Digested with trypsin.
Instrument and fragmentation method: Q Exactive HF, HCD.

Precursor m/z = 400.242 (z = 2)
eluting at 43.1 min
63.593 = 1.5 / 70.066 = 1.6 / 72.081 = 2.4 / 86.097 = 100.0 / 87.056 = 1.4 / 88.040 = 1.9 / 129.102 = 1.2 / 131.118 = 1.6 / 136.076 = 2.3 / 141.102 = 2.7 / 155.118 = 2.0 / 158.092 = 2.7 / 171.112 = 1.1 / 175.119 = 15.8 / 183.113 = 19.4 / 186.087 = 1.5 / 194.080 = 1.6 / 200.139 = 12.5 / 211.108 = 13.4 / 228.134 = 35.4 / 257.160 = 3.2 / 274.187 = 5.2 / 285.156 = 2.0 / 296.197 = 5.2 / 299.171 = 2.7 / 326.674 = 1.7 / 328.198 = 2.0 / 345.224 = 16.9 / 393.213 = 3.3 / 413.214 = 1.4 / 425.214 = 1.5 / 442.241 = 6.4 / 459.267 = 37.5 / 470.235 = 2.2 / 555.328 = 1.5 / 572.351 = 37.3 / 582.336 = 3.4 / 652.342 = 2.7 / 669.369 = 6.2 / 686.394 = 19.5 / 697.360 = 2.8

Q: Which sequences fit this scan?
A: LNINAVR (prob. 99%)

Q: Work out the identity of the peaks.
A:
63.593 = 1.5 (none) / 70.066 = 1.6 (none) / 72.081 = 2.4 (Imm-V) / 86.097 = 100.0 (Imm-L/I) / 87.056 = 1.4 (Imm-N) / 88.040 = 1.9 (none) / 129.102 = 1.2 (none) / 131.118 = 1.6 (none) / 136.076 = 2.3 (none) / 141.102 = 2.7 (none) / 155.118 = 2.0 (none) / 158.092 = 2.7 (y1-NH3) / 171.112 = 1.1 (AV internal) / 175.119 = 15.8 (y1) / 183.113 = 19.4 (none) / 186.087 = 1.5 (NA internal) / 194.080 = 1.6 (none) / 200.139 = 12.5 (a2) / 211.108 = 13.4 (b2-NH3) / 228.134 = 35.4 (b2) / 257.160 = 3.2 (y2-NH3) / 274.187 = 5.2 (y2) / 285.156 = 2.0 (NAV internal) / 296.197 = 5.2 (none) / 299.171 = 2.7 (INA internal) / 326.674 = 1.7 (none) / 328.198 = 2.0 (y3-NH3) / 345.224 = 16.9 (y3) / 393.213 = 3.3 (none) / 413.214 = 1.4 (NINA internal) / 425.214 = 1.5 (none) / 442.241 = 6.4 (y4-NH3) / 459.267 = 37.5 (y4) / 470.235 = 2.2 (none) / 555.328 = 1.5 (y5-NH3) / 572.351 = 37.3 (y5) / 582.336 = 3.4 (none) / 652.342 = 2.7 (none) / 669.369 = 6.2 (y6-NH3) / 686.394 = 19.5 (y6) / 697.360 = 2.8 (none)